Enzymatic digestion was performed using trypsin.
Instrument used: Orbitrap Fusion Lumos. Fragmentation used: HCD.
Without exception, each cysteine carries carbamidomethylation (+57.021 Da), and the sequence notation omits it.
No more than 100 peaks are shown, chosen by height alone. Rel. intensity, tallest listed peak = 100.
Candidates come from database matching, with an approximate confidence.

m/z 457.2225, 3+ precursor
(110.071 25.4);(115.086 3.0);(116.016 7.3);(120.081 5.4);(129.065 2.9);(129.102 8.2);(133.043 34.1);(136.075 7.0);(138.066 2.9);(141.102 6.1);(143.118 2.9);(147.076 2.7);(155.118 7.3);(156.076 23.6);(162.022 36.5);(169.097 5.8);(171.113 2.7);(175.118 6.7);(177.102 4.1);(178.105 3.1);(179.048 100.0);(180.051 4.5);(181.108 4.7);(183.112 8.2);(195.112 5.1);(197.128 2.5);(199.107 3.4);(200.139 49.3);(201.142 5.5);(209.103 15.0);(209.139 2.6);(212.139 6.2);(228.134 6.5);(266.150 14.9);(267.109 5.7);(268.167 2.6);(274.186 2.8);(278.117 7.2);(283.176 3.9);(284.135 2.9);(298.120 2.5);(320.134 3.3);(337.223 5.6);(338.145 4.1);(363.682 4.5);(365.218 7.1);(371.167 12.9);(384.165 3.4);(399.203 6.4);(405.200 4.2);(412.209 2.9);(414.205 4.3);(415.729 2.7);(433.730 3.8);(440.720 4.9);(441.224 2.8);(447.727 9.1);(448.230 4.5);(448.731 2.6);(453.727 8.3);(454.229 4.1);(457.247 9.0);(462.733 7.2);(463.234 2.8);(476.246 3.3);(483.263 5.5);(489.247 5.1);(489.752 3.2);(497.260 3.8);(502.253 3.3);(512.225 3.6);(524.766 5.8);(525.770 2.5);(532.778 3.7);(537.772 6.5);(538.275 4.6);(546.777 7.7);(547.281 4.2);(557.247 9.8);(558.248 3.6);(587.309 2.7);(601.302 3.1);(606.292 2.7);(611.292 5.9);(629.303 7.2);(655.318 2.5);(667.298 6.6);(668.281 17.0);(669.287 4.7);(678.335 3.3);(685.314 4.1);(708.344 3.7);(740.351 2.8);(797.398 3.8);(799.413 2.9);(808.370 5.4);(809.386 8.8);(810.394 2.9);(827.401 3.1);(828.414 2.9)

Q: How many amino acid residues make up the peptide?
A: 12 residues.

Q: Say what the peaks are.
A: 179.048 y1, 278.117 y2, 209.103 b2, 338.145 b3, 629.303 b5, 363.682 b6++, 827.401 b7, 414.205 b7++, 462.733 b8++, 546.777 b10++, 320.134 b3-H2O, 611.292 b5-H2O, 708.344 b6-H2O, 809.386 b7-H2O, 405.200 b7-H2O++, 453.727 b8-H2O++, 502.253 b9-H2O++, 537.772 b10-H2O++, 587.309 b11-H2O++, 181.108 a2, 799.413 a7, 266.150 internal-PPA, 268.167 internal-PAV, 365.218 internal-PPAV, 110.071 imm H, 133.043 imm C(cam), 136.075 imm Y, 180.051 y1 isotope, 454.229 b8-H2O++ isotope, 463.234 b8++ isotope, 538.275 b10-H2O++ isotope, 547.281 b10++ isotope, 810.394 b7-H2O isotope

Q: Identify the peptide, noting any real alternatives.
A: HAEKYPTPPAVC
Certainty: 99%

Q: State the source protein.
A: Catalase-2 (CAT2, P25819), residues 402 to 413 (not unique: other genes encoding it, 3).

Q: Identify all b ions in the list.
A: b2, b3, b5, b6, b7, b8 and b10.

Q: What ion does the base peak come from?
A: The peak at m/z 179.048 is the ion y1, which here means the last residue (C), charge 1+.